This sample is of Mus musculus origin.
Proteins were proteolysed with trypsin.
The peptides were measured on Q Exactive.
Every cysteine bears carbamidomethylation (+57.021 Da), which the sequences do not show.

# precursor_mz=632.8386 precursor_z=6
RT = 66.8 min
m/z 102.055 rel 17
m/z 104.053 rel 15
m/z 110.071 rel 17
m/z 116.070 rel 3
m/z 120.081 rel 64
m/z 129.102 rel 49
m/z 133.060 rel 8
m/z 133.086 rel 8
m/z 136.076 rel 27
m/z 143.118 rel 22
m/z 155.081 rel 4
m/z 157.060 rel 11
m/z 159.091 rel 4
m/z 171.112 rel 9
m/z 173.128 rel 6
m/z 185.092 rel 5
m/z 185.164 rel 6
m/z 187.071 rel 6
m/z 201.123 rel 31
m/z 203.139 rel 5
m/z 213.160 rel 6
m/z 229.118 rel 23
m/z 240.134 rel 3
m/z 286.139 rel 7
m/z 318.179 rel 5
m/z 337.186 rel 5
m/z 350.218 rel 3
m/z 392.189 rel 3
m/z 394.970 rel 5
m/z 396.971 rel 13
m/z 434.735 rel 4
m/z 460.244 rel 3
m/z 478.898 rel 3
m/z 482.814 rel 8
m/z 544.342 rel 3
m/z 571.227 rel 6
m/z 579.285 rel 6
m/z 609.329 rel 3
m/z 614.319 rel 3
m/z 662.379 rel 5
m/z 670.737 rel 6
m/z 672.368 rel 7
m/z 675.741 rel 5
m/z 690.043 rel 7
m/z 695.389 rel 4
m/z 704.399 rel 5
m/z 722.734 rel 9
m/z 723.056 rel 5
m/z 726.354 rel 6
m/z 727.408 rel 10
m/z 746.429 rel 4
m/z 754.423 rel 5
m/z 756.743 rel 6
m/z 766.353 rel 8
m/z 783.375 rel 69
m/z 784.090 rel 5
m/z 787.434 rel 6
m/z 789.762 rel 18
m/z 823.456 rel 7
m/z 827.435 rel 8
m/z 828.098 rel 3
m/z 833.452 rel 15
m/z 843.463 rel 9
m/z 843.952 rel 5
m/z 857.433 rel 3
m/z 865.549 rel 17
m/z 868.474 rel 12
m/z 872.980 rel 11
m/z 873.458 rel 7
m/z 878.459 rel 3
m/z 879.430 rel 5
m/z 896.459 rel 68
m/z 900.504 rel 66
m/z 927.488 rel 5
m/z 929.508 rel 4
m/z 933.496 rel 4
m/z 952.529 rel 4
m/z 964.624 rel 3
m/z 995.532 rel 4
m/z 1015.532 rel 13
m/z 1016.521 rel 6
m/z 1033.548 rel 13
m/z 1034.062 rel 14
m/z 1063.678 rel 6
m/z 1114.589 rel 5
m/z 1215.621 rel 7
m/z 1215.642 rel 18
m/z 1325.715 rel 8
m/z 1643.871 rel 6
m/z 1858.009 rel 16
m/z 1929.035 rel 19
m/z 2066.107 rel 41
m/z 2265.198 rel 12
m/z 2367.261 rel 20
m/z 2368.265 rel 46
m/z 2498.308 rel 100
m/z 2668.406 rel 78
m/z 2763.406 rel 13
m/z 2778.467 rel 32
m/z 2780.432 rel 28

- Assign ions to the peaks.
    746.43 y6+
  900.50 y8+
  1015.53 y9+
  1114.59 y10+
  1215.64 y11+
  672.37 y12++
  1643.87 y15+
  872.98 y16++
  1858.01 y17+
  929.51 y17++
  1929.04 y18+
  2066.11 y19+
  1033.55 y19++
  2367.26 y22+
  789.76 y22+++
  2498.31 y23+
  833.45 y23+++
  2668.41 y25+
  213.16 b2+
  350.22 b3+
  579.29 b5+
  726.35 b6+
  783.38 b7+
  392.19 b7++
  896.46 b8+
  995.53 b9+
  1325.72 y12-H2O+
  727.41 y13-H2O++
  2780.43 y26-NH3+
  766.35 b7-NH3+
  878.46 b8-H2O+
  879.43 b8-NH3+
  185.16 a2+
  143.12 int GI-CO
  155.08 int GP
  171.11 int GI
  173.13 int TV-CO
  185.09 int PS
  187.07 int EG
  201.12 int TV
  229.12 int VE
  286.14 int VEG
  318.18 int FGI
  102.06 Imm-E
  104.05 Imm-M
  110.07 Imm-H
  120.08 Imm-F
  159.09 Imm-W
  2368.27 y22+ 13C

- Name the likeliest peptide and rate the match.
  VIHDNFGIVEGLMTTVHAITATQKTVDGPSGKLWR
Reliability: very high

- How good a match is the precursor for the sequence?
  The theoretical value, m/z 632.8378, yields a relative error of +1.3 ppm.

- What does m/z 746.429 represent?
  m/z 746.429 represents y6+, namely the last 6 residues (SGKLWR), charge 1+.

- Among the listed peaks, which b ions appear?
  b2, b3, b5, b6, b7, b8 and b9.